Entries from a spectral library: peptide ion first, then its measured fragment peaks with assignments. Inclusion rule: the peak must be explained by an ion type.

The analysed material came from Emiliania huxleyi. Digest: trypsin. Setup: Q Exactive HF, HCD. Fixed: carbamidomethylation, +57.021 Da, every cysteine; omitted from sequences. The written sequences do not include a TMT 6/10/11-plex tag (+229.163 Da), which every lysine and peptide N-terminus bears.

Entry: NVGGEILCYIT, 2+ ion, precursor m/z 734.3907
102.06 (16) [y1-H2O]
133.04 (136) [immonium C(cam)]
136.08 (999) [immonium Y]
187.07 (38) [internal GE]
215.14 (56) [y2-H2O]
230.17 (199) [tag ion]
233.15 (52) [y2]
244.09 (15) [internal GGE]
249.16 (167) [internal YI-CO]
274.12 (37) [internal LC]
277.15 (17) [internal YI]
296.11 (181) [internal CY-CO]
316.22 (21) [a1]
324.10 (45) [internal CY]
344.21 (94) [b1]
415.29 (51) [a2]
437.19 (27) [internal LCY]
443.28 (104) [b2]
500.30 (82) [b3]
557.33 (96) [b4]
658.37 (90) [a5]
686.37 (665) [b5]
771.46 (29) [a6]
799.45 (271) [b6]
912.54 (110) [b7]
1072.57 (27) [b8]
Conf.: 0.99

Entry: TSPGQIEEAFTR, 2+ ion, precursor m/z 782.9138
120.08 (173) [immonium F]
158.09 (107) [y1-NH3]
175.12 (254) [y1]
230.17 (999) [tag ion]
259.14 (73) [y2-NH3]
276.17 (41) [y2]
283.14 (111) [internal PGQ]
303.22 (113) [a1]
331.22 (177) [b1]
390.26 (87) [a2]
400.24 (66) [b2-H2O]
406.21 (46) [y3-NH3]
418.25 (181) [b2]
494.27 (166) [y4]
572.32 (46) [b4]
623.32 (75) [y5]
672.39 (34) [a5]
700.38 (134) [b5]
785.47 (32) [a6]
813.47 (40) [b6]
1050.52 (42) [y9]
1071.55 (45) [b8]
1147.58 (71) [y10]
Conf.: 0.99

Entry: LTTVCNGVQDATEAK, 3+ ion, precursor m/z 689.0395
133.04 (71) [immonium C(cam)]
230.17 (999) [tag ion]
315.26 (62) [a1]
332.10 (46) [internal CNG]
343.25 (114) [b1]
376.28 (532) [y1]
444.30 (56) [b2]
447.31 (395) [y2]
527.34 (91) [b3-H2O]
545.35 (176) [b3]
558.35 (37) [y3-H2O]
576.36 (107) [y3]
616.42 (39) [a4]
626.41 (73) [b4-H2O]
644.42 (146) [b4]
677.40 (80) [y4]
804.45 (47) [b5]
975.51 (98) [b7]
Conf.: 0.99

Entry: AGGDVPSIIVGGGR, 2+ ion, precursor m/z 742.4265
112.09 (26) [immonium R-NH3]
158.09 (65) [y1-NH3]
175.12 (145) [y1]
230.17 (999) [tag ion]
273.21 (115) [a1]
280.17 (22) [internal PSI-H2O]
298.18 (23) [internal PSI]
301.21 (84) [b1]
329.16 (30) [y4-NH3]
330.23 (30) [a2]
346.18 (21) [y4]
358.23 (134) [b2]
387.26 (54) [a3]
415.25 (140) [b3]
530.28 (243) [b4]
629.35 (76) [b5]
795.42 (26) [b7-H2O]
813.43 (21) [b7]
855.51 (55) [y9]
926.51 (34) [b8]
954.57 (116) [y10]
Conf.: 0.99

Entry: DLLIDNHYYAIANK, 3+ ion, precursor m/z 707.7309
110.07 (877) [immonium H]
136.08 (373) [immonium Y]
224.11 (52) [internal NH-CO]
230.17 (999) [tag ion]
252.11 (74) [internal NH]
299.14 (50) [internal YY-CO]
327.13 (33) [internal YY]
345.20 (254) [b1]
376.28 (296) [y1]
430.29 (71) [a2]
458.28 (234) [b2]
473.29 (51) [y2-NH3]
490.32 (170) [y2]
517.28 (33) [b7-NH3 2+]
525.79 (167) [b7 2+]
543.37 (66) [a3]
561.36 (295) [y3]
571.37 (408) [b3]
607.33 (36) [b8 2+]
657.41 (35) [y4-NH3]
674.44 (110) [y4]
684.45 (125) [b4]
745.48 (97) [y5]
799.48 (273) [b5]
908.54 (118) [y6]
913.52 (386) [b6]
Conf.: 0.99